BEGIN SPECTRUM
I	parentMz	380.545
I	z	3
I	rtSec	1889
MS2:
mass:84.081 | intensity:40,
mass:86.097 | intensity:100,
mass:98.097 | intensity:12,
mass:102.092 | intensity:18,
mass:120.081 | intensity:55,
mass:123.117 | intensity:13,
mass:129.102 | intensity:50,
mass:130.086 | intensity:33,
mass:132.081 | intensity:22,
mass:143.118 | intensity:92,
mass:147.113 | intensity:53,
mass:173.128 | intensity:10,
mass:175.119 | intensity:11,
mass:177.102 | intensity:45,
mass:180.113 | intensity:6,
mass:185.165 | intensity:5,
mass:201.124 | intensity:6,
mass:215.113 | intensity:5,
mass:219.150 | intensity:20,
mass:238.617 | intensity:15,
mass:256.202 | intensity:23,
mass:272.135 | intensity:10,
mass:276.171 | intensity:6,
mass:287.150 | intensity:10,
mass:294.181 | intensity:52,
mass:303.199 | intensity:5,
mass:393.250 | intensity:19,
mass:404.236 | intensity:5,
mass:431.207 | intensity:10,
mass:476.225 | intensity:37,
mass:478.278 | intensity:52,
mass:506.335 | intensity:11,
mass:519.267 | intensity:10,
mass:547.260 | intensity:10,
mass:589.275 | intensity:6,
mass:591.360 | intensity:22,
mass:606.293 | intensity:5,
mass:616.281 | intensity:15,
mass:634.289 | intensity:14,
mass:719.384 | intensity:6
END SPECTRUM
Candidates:
* [Carbamidomethyl]-FRDASLVFK (confidence 0.50)
* FRD[Carbamidomethyl]ASLVFK (confidence 0.20)
* another sequence or form (confidence 0.30)
Annotation (best match):
y1 147.11
y2 294.18
y3 393.25
y4 506.34
b3 476.23
b3++ 238.62
b4 547.26
b5 634.29
y1-H2O 129.10
y1-NH3 130.09
y2-H2O 276.17
b5-H2O 616.28
a1 177.10
a4 519.27
SL-CO internal 173.13
SL internal 201.12
RD internal 272.14
K-NH3 immonium 84.08
L/I immonium 86.10
F immonium 120.08

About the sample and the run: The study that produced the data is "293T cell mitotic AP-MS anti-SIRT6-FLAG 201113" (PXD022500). The sample was taken from Homo sapiens. Conditions of this sample: strain: HEK293T; material: cells; treatment: paclitaxel (mitotic arrest); time: mitosis; medium: DMEM with 10% fetal bovine serum; extract: anti-FLAG immunoprecipitation, in-gel digest. The enzyme used for digestion was trypsin. Spectra were acquired by HCD fragmentation; the instrument was Q Exactive HF.